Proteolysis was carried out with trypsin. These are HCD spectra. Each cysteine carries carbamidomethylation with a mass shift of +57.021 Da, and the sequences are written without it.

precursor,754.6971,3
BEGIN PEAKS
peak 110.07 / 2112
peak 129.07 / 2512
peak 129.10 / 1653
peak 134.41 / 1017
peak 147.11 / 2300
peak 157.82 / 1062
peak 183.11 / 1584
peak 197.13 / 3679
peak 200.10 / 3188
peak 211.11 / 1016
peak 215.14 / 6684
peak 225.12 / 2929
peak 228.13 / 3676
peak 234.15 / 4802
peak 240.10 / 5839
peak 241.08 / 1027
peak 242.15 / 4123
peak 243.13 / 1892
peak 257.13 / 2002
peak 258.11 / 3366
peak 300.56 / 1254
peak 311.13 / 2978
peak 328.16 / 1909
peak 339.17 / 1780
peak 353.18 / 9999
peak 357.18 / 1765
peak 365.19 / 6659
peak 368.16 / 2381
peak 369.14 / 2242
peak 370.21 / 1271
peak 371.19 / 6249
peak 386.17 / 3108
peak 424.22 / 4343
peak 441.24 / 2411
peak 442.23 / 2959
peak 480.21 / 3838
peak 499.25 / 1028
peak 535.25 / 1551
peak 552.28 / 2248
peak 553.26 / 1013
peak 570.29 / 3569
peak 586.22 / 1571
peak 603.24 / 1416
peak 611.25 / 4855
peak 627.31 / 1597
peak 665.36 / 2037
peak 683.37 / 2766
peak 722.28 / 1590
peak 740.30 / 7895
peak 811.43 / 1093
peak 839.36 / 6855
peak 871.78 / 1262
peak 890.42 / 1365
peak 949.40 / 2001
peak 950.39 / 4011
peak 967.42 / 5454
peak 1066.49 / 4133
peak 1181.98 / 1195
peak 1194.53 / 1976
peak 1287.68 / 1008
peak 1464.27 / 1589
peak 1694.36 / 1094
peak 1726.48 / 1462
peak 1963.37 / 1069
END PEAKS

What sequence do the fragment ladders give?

From precursor m/z 754.6971 and charge 3+, the neutral mass comes to 2261.069 Da.

The y series goes from the C-terminus, and its starting value is water plus a proton (19.018):
y1 147.11: +128.09 = K
y2 234.15: +87.04 = S
y3 365.19: +131.04 = M
y4 480.21: +115.02 = D
y5 611.25: +131.04 = M
y6 740.30: +129.05 = E
y7 839.36: +99.06 = V
y8 967.42: +128.06 = Q
y9 1066.49: +99.07 = V
Mass difference, last y ion to MH+: 1195.59 = a gap, not read here

b series, N-terminal end first, starting from the mass of a proton (1.007):
b2 243.13: +242.12 = possibly E + L/I, or K + N
b3 371.19: +128.06 = Q
b4 442.23: +71.04 = A
b5 570.29: +128.06 = Q
b6 683.37: +113.08 = L/I
b7 811.43: +128.06 = Q

Joining the ladders at b 811.43 and y 1066.49: 385.16 = a gap, not read here

The steps fix <242.12>QAQLQ<385.16>VQVEMDMSK, where a mass stands for residues that they leave open. Mass does not tell L from I, so L stands for either.

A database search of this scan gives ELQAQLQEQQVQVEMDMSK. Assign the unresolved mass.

- EL: calculated 242.127, observed 242.12
- EQQ: calculated 385.160, observed 385.16
The peptide's calculated mass is 2261.067 Da.

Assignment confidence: 0.99
Explained peaks:
147.11,y1
234.15,y2
365.19,y3
480.21,y4
611.25,y5
740.30,y6
839.36,y7
967.42,y8
1066.49,y9
243.13,b2
371.19,b3
442.23,b4
570.29,b5
683.37,b6
811.43,b7
129.10,y1-18
722.28,y6-18
949.40,y8-18
950.39,y8-17
225.12,b2-18
353.18,b3-18
424.22,b4-18
552.28,b5-18
553.26,b5-17
665.36,b6-18
215.14,a2
200.10,internal QA
228.13,internal QV
240.10,internal QE-18
242.15,internal LQ
257.13,internal QQ
258.11,internal QE
328.16,internal QAQ
339.17,internal QVE-18
357.18,internal QVE
368.16,internal QEQ-18
370.21,internal QLQ
386.17,internal QEQ
441.24,internal LQAQ
499.25,internal QLQE